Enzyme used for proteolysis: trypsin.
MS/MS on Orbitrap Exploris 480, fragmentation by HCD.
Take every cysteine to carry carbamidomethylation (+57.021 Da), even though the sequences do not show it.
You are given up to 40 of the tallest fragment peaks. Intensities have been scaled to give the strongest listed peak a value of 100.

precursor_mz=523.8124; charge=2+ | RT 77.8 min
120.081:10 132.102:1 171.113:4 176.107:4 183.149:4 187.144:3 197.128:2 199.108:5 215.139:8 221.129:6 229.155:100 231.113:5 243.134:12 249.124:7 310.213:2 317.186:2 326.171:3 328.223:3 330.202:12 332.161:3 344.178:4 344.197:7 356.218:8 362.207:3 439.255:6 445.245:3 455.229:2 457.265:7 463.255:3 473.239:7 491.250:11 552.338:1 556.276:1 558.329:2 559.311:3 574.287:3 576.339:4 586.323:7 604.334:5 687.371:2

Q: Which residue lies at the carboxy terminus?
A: Leucine or isoleucine (L/I).

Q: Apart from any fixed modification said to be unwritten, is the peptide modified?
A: No, none to report.

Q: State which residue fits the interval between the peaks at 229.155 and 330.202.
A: Gap of 101.047 observed, consistent with residue mass 101.048 for threonine (T).

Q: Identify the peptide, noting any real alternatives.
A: FTIELITPI
Est. probability: 99%

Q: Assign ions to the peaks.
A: y2 = 229.155 | y3 = 330.202 | internal IE = 243.134 | b4 = 491.250 | imm F = 120.081 | internal TI = 215.139 | internal IEL = 356.218 | b5-18 = 586.323 | internal TIEL = 457.265 | b3-18 = 344.197 | b2 = 249.124 | b4-18 = 473.239 | a2 = 221.129 | b5 = 604.334 | internal TP = 199.108 | b2-18 = 231.113 | internal TP-28 = 171.113 | a5 = 576.339 | b3 = 362.207 | a4 = 463.255 | internal TI-28 = 187.144 | internal LIT = 328.223 | internal TI-18 = 197.128 | internal LIT-18 = 310.213 | y1 = 132.102